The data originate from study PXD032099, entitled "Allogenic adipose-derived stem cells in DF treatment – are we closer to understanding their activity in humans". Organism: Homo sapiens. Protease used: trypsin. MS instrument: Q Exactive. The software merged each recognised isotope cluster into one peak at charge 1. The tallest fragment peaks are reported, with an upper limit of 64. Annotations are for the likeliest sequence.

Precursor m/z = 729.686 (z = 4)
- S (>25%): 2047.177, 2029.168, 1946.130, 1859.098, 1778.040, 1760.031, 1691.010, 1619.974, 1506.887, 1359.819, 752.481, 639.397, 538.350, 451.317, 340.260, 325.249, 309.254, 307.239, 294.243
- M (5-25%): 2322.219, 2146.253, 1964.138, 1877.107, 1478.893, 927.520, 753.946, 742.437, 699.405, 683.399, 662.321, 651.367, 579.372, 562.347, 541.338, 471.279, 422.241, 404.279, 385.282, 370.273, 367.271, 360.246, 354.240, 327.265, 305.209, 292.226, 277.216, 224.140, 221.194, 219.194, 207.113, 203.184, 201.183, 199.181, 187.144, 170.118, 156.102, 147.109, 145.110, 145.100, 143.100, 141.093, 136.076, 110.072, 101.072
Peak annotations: 451.317: y1, 538.350: y2, 639.397: y3, 752.481: y4, 404.279: b1, 541.338: b2, 699.405: b4, 927.520: b6, 1359.819: b7, 1506.887: b8, 753.946: b8(2+), 1619.974: b9, 1691.010: b10, 1778.040: b11, 1877.107: b12, 1964.138: b13, 1760.031: b11-H2O, 1859.098: b12-H2O, 1946.130: b13-H2O, 2047.177: b14-H2O, 2146.253: b15-H2O, 1478.893: a8, 110.072: immonium H
Ranking:
#1 (itraq8)-VHASLDK(itraq8)FLASVSTVLTSK(itraq8) (0.99)
Mods: an iTRAQ 8-plex tag on the N-terminus, an iTRAQ 8-plex tag on K7 and an iTRAQ 8-plex tag on K19
Chemical formula: C111[13C]21H223N32[15N]3O37
Intensity explained: 56%
Precursor neutral mass: 2914.715 Da
Termini: one end was not made by the enzyme
Stretches of unproven order: A3-S4, L5-D6, T14-V15